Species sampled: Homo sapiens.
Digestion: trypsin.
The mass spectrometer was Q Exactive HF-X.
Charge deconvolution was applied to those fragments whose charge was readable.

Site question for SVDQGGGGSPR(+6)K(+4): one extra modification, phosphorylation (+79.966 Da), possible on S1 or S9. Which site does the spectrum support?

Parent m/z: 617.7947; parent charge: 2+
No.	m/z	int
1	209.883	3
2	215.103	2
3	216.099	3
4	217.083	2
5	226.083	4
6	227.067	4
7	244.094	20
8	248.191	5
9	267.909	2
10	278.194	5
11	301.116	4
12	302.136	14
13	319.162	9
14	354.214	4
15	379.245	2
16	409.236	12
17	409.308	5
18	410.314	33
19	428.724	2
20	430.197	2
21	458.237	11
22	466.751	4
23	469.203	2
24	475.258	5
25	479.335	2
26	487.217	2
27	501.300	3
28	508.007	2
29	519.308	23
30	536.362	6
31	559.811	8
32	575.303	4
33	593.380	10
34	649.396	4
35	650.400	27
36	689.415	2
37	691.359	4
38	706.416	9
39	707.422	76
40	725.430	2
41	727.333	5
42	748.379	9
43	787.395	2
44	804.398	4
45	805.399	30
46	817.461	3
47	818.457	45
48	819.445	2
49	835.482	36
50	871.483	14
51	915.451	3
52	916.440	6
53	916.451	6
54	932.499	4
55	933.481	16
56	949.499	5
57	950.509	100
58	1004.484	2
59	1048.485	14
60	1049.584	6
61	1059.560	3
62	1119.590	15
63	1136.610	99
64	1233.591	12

Agreement with b3 at 302.136, y8 at 805.399 and y10 at 1048.485 is found for S9 but not for S1. The peptide is SVDQGGGGS(ph)PR(+6)K(+4), with the modification on S9.

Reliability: high
Matched peaks:
215.103	int VD
216.099	int DQ-CO
244.094	int DQ
301.116	int DQG
302.136	b3
354.214	y8-H3PO4++
410.314	y3
430.197	b4
469.203	b5-H2O
479.335	y4-H3PO4
487.217	b5
536.362	y5-H3PO4
593.380	y6-H3PO4
650.400	y7-H3PO4
691.359	y6
707.422	y8-H3PO4
748.379	y7
787.395	y8-H2O
805.399	y8
835.482	y9-H3PO4
915.451	y9-H2O
916.440	y9-NH3
950.509	y10-H3PO4
1048.485	y10
1049.584	y11-H3PO4